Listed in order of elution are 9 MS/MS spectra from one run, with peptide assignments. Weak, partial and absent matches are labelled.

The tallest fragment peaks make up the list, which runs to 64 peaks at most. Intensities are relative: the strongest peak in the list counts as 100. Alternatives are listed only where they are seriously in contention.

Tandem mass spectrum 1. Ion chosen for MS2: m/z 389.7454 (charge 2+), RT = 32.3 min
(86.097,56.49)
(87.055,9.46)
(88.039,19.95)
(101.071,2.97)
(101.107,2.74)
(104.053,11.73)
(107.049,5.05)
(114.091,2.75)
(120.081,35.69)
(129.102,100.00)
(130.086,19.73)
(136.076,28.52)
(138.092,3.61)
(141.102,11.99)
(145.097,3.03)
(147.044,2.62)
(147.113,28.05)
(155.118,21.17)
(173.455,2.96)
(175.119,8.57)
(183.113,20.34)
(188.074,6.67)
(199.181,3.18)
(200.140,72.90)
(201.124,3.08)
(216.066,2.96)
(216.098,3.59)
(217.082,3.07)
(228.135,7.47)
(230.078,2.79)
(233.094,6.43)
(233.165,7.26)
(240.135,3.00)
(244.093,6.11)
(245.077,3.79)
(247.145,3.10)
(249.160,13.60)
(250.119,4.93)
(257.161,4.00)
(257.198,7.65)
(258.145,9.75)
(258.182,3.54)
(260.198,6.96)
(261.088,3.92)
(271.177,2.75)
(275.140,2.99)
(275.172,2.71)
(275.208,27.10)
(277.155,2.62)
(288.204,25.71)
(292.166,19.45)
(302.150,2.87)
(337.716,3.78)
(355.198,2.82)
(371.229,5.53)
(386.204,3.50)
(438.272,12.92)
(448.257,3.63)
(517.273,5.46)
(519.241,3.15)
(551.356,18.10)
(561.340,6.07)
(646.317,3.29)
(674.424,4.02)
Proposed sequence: LKYVGAK (30%)
Identified fragments:
ion	m/z
imm(L/I)	86.097
imm(K)	101.107
y1-H2O+	129.102
y1-NH3+	130.086
imm(Y)	136.076
y1+	147.113
y2-H2O+	200.140
y2-NH3+	201.124
int. VGA	228.135
y3-H2O+	257.161
y3-NH3+	258.145
y3+	275.172
int. KYVG	448.257
b5+	561.340

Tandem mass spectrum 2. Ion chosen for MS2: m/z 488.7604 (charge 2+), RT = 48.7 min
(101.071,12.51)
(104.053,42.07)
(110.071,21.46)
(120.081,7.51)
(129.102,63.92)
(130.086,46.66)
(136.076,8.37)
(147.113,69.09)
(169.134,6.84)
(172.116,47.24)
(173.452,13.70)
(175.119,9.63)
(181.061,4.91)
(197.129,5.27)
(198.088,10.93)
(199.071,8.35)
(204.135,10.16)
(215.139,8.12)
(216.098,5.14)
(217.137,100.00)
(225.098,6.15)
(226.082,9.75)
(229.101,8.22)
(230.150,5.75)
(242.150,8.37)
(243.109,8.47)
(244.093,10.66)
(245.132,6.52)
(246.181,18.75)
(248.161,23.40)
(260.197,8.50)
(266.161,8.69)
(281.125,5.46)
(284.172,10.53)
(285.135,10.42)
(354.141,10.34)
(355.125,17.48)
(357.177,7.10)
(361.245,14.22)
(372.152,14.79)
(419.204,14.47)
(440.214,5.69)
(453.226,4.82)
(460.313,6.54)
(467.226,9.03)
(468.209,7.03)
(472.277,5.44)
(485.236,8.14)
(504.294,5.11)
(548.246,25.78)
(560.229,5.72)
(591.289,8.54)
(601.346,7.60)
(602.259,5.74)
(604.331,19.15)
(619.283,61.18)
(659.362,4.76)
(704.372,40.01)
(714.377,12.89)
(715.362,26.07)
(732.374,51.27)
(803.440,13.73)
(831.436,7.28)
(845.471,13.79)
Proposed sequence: MLQNELTK (95%)
Bond coverage: 6 of 7
Order not shown by the fragments: N4-E5
Identified fragments:
ion	m/z
imm(Q)	101.071
imm(M)	104.053
y1-H2O+	129.102
y1-NH3+	130.086
y1+	147.113
a2+	217.137
y2-H2O+	230.150
b2+	245.132
y2+	248.161
int. QNE-H2O	354.141
int. NEL	357.177
y3+	361.245
int. QNE	372.152
y4-H2O+	472.277
int. LQNE	485.236
y5+	604.331
y6-H2O+	714.377
y6-NH3+	715.362
y7+	845.471
Probably mixed in: RFDEAIVK, 2+, precursor 489.28. Ions: y2+ 246.181, b3+ 419.204, b4+ 548.246, b5+ 619.283, b7+ 831.436

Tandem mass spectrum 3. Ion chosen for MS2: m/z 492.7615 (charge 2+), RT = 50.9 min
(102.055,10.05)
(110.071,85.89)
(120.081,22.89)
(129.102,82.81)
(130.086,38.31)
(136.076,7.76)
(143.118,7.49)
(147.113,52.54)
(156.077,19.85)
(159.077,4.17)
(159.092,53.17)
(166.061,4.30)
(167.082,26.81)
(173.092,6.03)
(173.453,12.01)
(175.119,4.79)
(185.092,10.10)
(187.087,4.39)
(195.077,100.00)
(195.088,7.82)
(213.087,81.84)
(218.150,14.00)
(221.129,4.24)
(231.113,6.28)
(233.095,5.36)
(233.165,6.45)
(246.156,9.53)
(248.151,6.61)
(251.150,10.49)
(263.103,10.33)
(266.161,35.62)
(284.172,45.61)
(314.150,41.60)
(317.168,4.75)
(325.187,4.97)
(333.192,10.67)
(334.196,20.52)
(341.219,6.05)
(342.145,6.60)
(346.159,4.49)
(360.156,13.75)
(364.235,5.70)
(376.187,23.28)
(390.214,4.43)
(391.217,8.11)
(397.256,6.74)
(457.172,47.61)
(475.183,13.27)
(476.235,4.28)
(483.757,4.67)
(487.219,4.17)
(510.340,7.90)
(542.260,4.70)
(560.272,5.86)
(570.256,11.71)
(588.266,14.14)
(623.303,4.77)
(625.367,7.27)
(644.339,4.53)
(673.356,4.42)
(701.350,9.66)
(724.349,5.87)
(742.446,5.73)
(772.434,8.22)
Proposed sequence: not identified

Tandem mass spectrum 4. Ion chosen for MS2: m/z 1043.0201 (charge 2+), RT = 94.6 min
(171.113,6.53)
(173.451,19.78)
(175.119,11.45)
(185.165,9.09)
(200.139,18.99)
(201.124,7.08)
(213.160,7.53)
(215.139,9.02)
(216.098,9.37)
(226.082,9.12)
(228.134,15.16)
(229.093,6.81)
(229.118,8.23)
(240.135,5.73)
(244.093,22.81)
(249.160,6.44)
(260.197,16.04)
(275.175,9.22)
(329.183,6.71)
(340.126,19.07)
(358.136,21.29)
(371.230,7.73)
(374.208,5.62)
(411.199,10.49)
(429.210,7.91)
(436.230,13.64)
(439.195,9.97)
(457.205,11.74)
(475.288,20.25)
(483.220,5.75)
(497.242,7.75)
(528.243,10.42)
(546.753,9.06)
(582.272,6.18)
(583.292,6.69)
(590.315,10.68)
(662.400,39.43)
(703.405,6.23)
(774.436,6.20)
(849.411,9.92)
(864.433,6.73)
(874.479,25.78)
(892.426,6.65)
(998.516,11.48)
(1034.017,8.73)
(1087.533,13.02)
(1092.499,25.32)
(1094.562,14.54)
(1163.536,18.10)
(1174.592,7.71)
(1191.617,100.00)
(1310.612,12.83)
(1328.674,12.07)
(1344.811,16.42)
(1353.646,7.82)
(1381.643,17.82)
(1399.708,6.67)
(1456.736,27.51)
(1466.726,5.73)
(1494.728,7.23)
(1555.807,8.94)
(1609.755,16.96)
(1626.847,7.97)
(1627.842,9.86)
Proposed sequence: no reliable match
Some peaks fit a peptide that may have been co-isolated: ENNVAVGAHPGYPDLLGFGR, 2+, precursor 1042.02. Ions: y1+ 175.119, b2+ 244.093, b3+ 358.136, y4+ 436.230, b4+ 457.205, b5+ 528.243, y6+ 662.400, y8+ 874.479, b9+ 892.426, y10+ 1094.562, y11+ 1191.617, y12+ 1328.674, y13+ 1399.708, y14+ 1456.736, y15+ 1555.807, y16+ 1626.847

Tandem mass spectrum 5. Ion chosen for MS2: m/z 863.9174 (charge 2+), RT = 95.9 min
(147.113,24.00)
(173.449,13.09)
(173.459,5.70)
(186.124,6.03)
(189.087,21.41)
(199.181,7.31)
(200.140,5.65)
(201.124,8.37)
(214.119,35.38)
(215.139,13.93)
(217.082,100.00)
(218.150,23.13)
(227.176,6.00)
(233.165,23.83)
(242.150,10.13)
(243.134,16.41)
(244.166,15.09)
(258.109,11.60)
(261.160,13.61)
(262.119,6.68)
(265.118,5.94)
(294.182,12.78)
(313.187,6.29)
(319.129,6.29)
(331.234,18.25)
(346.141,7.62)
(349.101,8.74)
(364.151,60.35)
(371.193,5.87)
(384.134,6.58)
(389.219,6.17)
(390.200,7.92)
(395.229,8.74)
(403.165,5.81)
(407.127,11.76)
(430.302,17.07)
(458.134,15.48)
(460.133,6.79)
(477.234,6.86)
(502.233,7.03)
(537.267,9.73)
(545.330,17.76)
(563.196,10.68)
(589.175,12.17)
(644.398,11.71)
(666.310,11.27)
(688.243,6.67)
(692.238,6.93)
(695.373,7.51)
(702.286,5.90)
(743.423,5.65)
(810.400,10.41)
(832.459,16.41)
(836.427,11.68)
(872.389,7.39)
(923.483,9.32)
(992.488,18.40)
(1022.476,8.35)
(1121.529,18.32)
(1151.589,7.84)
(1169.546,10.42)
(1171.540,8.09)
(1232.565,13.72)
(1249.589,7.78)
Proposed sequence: IETDVFGEAVEFNEK (90%)
Bond coverage: 7 of 14
Order not shown by the fragments: I1-E2, T3-V5, G7-V10, N13-E14
Identified fragments:
ion	m/z
y1+	147.113
a2+	215.139
b2+	243.134
y3+	390.200
y4+	537.267
y5+	666.310
y9+	1022.476
y10+	1169.546
Probably mixed in: SEFLQEC[+57.0215]GMVDVIAK, 2+, precursor 863.42. Ions: b2+ 217.082, y2+ 218.150, y3+ 331.234, b3+ 364.151, y4+ 430.302, b4+ 477.234, y5+ 545.330, y6+ 644.398, y8+ 832.459, y9+ 992.488, y10+ 1121.529, y11+ 1249.589

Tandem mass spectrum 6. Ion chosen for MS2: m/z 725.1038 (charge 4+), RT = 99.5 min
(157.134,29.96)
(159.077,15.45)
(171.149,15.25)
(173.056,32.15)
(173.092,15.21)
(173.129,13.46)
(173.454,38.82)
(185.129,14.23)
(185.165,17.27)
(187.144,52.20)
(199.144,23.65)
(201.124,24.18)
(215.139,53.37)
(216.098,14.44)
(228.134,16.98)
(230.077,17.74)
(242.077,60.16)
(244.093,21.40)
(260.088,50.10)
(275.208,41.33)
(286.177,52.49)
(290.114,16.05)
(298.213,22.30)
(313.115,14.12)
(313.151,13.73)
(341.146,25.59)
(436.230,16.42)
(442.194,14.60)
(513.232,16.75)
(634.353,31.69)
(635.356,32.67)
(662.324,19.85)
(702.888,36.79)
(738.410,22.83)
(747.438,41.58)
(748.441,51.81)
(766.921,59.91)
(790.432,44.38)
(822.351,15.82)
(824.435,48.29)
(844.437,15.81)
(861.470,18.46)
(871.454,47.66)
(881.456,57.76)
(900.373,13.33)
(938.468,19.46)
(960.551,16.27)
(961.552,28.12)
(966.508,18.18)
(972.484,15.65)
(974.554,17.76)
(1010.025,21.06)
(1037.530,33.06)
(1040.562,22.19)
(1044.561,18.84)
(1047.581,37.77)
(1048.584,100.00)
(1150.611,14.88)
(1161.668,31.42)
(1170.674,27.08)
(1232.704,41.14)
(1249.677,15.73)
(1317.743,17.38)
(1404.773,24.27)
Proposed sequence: not identified

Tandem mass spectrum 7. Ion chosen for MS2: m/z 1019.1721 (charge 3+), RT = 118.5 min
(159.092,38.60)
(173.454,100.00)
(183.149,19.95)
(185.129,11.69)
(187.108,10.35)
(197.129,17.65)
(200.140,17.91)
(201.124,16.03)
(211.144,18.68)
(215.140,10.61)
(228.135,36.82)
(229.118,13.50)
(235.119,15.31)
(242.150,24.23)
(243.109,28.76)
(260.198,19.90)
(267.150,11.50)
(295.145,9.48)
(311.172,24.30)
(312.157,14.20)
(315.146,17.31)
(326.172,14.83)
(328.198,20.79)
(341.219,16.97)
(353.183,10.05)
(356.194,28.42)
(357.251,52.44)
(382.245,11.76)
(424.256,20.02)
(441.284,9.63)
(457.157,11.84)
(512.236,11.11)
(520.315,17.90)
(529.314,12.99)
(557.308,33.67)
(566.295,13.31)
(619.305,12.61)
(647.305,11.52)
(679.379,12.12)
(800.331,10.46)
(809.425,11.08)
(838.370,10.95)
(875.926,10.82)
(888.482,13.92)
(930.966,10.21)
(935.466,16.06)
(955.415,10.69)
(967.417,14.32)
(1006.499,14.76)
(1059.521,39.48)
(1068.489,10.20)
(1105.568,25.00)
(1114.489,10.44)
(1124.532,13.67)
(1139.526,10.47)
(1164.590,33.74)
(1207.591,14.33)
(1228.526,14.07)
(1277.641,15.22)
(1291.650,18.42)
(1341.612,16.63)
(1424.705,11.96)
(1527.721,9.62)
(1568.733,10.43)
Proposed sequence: no confident match

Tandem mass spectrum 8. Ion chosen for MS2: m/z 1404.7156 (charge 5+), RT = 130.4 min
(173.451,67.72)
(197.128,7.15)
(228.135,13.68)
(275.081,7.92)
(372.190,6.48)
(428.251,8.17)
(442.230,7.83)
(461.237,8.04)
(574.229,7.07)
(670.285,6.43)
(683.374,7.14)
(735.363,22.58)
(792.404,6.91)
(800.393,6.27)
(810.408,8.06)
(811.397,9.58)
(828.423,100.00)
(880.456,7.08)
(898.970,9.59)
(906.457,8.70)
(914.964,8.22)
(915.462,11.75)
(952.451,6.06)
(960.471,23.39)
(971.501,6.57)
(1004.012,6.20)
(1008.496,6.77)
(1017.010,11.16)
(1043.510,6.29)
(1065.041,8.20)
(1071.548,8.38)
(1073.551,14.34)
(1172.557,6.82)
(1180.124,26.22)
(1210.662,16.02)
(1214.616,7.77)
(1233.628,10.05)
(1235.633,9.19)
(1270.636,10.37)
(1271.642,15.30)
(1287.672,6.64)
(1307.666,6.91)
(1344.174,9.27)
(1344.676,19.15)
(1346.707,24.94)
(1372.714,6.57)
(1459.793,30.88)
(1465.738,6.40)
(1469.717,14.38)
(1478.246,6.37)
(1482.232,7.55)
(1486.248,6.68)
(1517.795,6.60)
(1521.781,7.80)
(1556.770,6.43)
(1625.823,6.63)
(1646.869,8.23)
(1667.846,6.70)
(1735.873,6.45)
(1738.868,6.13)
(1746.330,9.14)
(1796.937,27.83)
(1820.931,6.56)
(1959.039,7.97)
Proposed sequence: not identified

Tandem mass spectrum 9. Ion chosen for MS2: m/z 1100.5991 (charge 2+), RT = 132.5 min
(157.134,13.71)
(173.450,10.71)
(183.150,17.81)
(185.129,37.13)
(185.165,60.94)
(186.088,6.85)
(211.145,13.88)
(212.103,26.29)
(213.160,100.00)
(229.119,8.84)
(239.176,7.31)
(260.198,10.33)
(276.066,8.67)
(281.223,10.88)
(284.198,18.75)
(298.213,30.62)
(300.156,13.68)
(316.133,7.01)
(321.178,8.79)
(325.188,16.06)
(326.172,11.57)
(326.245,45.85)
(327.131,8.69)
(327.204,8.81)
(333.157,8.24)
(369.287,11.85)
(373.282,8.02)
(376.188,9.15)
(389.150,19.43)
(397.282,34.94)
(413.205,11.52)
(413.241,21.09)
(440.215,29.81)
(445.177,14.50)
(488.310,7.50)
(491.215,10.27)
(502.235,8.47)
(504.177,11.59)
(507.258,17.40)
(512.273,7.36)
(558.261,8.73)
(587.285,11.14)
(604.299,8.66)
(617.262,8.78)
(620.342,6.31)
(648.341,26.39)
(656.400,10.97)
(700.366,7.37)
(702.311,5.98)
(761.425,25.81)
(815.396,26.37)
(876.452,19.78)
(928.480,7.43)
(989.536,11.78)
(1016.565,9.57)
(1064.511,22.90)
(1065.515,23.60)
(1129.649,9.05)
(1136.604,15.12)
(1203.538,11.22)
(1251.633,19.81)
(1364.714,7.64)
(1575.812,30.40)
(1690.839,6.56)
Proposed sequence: LVIALDPNIDFLDIC[+57.0215]DILK (98%)
Bond coverage: 15 of 18
Order not shown by the fragments: L1-V2, P7-N8, L18-K19
Identified fragments:
ion	m/z
int. IA-CO	157.134
int. IA	185.129
a2+	185.165
int. PN	212.103
b2+	213.160
int. LD	229.119
y2+	260.198
int. C[+57.0215]D	276.066
int. VIA	284.198
int. IAL	298.213
int. ALD	300.156
int. PNI	325.188
int. LDP	326.172
b3+	326.245
int. DPN	327.131
a4+	369.287
y3+	373.282
int. IDF	376.188
int. DIC[+57.0215]	389.150
b4+	397.282
int. IALD	413.241
int. LDPN	440.215
y4+	488.310
int. DFLD	491.215
int. LDIC[+57.0215]	502.235
int. DIC[+57.0215]D	504.177
int. PNIDF	587.285
y5+	648.341
int. PNIDFL	700.366
y6+	761.425
y7+	876.452
y8+	989.536
y9+	1136.604
y10+	1251.633
y11+	1364.714
y13+	1575.812
y14+	1690.839

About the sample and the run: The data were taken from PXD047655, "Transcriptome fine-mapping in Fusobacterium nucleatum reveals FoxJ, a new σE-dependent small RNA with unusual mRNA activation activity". Source species: Fusobacterium nucleatum subsp. nucleatum ATCC 23726. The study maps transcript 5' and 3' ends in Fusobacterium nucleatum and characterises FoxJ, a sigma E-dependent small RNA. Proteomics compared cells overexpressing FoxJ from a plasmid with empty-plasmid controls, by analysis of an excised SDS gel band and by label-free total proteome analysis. The sample: strain: ATCC 23726; material: cells; genome: NZ_CP028109.1. The enzyme used for digestion was trypsin. Instrument = Orbitrap Fusion; fragmentation = HCD.